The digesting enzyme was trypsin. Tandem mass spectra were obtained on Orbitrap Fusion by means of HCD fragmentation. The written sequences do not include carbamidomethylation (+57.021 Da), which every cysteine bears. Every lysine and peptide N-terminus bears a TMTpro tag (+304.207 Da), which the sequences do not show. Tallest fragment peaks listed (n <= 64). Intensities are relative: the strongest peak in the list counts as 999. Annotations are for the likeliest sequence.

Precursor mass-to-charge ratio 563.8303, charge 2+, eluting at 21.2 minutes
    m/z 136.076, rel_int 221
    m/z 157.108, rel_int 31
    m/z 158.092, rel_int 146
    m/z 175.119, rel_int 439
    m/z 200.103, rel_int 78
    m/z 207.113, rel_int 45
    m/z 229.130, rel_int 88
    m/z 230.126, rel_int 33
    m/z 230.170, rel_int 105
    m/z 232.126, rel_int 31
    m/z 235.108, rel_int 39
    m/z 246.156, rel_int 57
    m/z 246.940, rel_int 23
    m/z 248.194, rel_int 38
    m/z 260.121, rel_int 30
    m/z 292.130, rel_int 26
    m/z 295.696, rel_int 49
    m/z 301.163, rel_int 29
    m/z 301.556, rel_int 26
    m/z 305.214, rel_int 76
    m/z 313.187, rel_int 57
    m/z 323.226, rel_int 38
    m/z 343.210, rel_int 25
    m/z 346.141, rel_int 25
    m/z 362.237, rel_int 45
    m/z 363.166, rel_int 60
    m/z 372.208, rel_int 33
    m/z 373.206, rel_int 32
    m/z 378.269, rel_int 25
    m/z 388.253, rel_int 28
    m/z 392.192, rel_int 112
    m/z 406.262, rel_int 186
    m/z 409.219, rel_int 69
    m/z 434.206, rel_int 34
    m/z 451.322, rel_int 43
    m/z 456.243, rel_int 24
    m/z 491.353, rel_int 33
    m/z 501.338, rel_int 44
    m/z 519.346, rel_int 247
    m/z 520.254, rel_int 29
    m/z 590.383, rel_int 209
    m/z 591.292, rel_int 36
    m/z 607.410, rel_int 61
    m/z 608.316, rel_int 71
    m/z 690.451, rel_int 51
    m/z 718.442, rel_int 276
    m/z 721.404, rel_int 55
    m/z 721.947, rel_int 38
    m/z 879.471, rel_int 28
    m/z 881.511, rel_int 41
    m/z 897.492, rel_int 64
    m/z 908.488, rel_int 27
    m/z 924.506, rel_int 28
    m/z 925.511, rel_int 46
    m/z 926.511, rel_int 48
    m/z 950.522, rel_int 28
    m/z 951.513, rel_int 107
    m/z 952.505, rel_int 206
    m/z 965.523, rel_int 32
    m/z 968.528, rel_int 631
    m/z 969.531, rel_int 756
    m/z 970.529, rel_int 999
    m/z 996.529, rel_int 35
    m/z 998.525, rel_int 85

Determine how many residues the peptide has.
Residue count: 7.

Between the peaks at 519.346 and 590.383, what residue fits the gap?
The separation is 71.037, consistent with alanine (A) at residue mass 71.037.

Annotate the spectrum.
136.08: immonium Y, 157.11: y1-H2O, 158.09: y1-NH3, 175.12: y1, 229.13: y2-NH3, 246.16: y2, 305.21: intact tag, 313.19: internal IAQ, 363.17: internal AQY, 378.27: a1, 392.19: y3-NH3, 406.26: b1, 409.22: y3, 434.21: internal AQYA, 491.35: a2, 501.34: b2-H2O, 519.35: b2, 520.25: y4-NH3, 590.38: b3, 591.29: y5-NH3, 608.32: y5, 690.45: a4, 718.44: b4, 721.40: y6, 881.51: b5

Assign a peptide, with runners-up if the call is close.
TIAQYAR
Confidence: 0.99